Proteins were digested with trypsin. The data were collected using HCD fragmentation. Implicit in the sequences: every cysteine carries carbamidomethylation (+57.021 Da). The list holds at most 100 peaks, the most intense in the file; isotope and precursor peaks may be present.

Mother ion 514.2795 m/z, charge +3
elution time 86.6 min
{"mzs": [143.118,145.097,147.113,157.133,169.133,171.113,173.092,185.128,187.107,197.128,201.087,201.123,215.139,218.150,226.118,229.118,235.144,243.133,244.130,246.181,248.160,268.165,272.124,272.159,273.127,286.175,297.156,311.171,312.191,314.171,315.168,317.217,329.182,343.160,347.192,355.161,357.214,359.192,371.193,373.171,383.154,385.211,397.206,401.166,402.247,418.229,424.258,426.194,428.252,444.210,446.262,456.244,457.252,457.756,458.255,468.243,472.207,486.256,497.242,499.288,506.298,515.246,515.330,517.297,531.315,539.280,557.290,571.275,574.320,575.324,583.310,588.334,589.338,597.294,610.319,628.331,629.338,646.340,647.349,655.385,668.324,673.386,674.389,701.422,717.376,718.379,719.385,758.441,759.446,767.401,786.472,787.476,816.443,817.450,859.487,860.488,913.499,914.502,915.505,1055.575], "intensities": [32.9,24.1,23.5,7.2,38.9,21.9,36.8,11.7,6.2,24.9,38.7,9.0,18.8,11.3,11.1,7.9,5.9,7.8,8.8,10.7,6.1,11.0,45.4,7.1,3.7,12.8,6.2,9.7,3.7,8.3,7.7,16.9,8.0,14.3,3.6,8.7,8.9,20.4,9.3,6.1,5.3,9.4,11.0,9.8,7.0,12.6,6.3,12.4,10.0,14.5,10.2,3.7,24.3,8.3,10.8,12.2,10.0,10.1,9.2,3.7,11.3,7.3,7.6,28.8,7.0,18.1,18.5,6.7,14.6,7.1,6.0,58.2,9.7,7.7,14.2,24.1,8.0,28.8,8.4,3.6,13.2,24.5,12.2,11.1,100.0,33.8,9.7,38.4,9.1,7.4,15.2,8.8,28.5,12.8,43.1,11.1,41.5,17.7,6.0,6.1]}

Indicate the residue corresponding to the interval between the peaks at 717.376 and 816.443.
A residue mass of 99.068, that of valine (V), matches the observed gap of 99.067.

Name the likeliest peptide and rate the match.
TAIAEAAPVAEAEAVK
Reliability: secure

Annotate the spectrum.
145.10 a2 | 147.11 y1 | 173.09 b2 | 246.18 y2 | 268.17 b3-H2O | 272.12 int. AEA | 273.13 int. AEA 13C | 286.18 b3 | 314.17 int. IAE | 317.22 y3 | 343.16 int. AEAA | 357.21 b4 | 359.19 y7²⁺ | 371.19 int. VAEA | 385.21 int. AIAE | 397.21 int. PVAE | 401.17 int. AEAE | 428.25 y4-H2O | 446.26 y4 | 457.25 y9²⁺ | 457.76 y9²⁺ 13C | 468.24 b5-H2O | 486.26 b5 | 499.29 y5-H2O | 517.30 y5 | 539.28 b6-H2O | 557.29 b6 | 610.32 b7-H2O | 628.33 b7 | 629.34 b7 13C | 646.34 y6 | 647.35 y6 13C | 717.38 y7 | 718.38 y7 13C | 719.39 y7 13C2 | 816.44 y8 | 817.45 y8 13C | 913.50 y9 | 914.50 y9 13C | 915.51 y9 13C2 | 1055.58 y11

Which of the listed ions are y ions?
y1, y2, y3, y4, y5, y6, y7, y8, y9 and y11.